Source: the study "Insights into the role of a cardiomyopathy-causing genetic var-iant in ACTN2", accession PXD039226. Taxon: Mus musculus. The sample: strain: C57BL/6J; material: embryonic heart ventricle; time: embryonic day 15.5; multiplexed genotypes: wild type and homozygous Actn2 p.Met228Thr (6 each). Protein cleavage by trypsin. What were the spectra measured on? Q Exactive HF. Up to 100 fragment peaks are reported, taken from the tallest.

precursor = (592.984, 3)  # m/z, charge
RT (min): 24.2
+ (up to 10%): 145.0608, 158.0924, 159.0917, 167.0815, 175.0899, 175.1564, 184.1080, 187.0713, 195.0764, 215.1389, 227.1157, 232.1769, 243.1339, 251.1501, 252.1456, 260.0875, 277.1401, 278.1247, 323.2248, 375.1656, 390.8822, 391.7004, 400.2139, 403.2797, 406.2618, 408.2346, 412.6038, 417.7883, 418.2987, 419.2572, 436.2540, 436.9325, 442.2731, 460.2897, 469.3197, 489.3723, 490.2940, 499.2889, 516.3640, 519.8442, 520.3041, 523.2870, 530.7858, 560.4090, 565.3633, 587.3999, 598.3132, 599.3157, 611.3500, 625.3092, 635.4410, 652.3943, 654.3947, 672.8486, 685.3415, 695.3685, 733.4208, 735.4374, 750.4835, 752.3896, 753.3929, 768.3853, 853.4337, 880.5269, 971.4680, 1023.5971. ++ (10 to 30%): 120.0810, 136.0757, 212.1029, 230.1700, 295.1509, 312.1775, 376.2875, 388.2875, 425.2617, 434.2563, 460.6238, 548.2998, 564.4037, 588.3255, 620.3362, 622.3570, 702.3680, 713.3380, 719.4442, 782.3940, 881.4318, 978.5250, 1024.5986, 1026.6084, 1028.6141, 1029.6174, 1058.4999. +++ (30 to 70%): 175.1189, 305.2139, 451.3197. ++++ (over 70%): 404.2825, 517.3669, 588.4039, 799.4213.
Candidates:
  (tmtpro)-VLAMSGDPNYLHR (confidence 99%)
Molecular formula: C72[13C]7H126N20[15N]2O22S
Calculated mass: 1775.9313 Da
Bonds covered: 11 of 12
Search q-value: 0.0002
Species: Mus musculus
Assignments:
ion	m/z
Y immonium	136.08
int(SG)	145.06
y1-NH3	158.09
y1	175.12
int(PN-CO)	184.11
int(PN)	212.10
int(LH)	251.15
int(SGD)	260.09
y2-NH3	295.15
cleaved tag	305.21
y2	312.18
int(PNY)	375.17
a1	376.29
y6-NH3²⁺	391.70
y6²⁺	400.21
b1	404.28
y3-NH3	408.23
y3	425.26
a2	489.37
b2	517.37
a3	560.41
y4	588.33
b3	588.40
int(PNYLH)	625.31
y5-NH3	685.34
y5	702.37
b4	719.44
y6-NH3	782.39
y6	799.42
y8	971.47
b7	978.53
y9	1058.50